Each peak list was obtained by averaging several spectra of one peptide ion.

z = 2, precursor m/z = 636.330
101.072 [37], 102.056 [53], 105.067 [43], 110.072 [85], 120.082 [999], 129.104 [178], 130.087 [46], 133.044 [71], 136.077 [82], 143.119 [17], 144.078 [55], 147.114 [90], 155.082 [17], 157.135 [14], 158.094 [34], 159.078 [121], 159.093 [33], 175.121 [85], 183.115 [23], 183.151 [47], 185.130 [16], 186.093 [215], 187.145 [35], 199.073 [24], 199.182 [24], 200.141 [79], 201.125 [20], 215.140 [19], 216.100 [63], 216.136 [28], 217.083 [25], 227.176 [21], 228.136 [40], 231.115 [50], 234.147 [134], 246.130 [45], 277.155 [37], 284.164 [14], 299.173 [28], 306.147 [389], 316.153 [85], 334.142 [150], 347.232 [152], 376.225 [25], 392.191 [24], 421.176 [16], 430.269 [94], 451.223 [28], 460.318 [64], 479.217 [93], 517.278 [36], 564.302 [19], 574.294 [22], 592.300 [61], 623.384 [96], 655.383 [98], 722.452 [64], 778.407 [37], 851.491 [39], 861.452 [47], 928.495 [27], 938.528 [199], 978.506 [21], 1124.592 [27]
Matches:
#1 FE[Carbamidomethyl]SEVYILSK, 55%
#2 [Carbamidomethyl]-FESEVYILSK, 45%
Localization is not certain.
Fragment ions, assuming the first: {"imm F": 120.082, "a2": 306.147, "y8": 938.528, "y1-H2O": 129.104, "y3": 347.232, "b2": 334.142, "y2": 234.147, "y5": 623.384, "int SEVY": 479.217, "y1": 147.114, "int SEV": 316.153, "imm Y": 136.077, "y4": 460.318, "y6": 722.452, "imm E": 102.056, "y1-NH3": 130.087, "y7": 851.491, "int YI": 277.155, "y2-H2O": 216.136, "y9": 1124.592, "int VYI": 376.225, "int SE": 217.083, "int IL-CO": 199.182, "int SE-H2O": 199.073, "int EVY": 392.191, "int LS-H2O": 183.115, "int IL": 227.176, "int LS": 201.125, "b3": 421.176}

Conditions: The sample material stems from Escherichia coli. Peptide fragmentation: HCD.